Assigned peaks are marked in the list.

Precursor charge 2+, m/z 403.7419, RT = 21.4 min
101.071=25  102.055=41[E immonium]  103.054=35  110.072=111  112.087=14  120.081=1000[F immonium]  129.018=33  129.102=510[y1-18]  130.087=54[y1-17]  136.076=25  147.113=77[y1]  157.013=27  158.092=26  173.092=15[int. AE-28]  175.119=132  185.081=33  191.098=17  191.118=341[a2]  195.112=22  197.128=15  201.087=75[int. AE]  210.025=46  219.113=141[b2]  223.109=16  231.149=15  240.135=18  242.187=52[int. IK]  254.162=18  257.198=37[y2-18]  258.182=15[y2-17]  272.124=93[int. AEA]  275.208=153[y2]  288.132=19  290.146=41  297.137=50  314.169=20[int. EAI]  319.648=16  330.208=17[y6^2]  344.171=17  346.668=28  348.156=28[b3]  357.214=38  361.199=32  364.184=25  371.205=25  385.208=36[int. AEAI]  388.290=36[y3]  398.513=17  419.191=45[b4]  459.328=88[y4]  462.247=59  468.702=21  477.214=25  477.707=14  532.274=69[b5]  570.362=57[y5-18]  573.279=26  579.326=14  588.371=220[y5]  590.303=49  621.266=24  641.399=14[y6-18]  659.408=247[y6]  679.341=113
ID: FAEAIKK [99%]
PTMs: none
Matched intensity: 73%
Cleavages seen: 6 of 6
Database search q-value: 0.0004
Precursor neutral mass: 805.469 Da

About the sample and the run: The sample was digested using trypsin.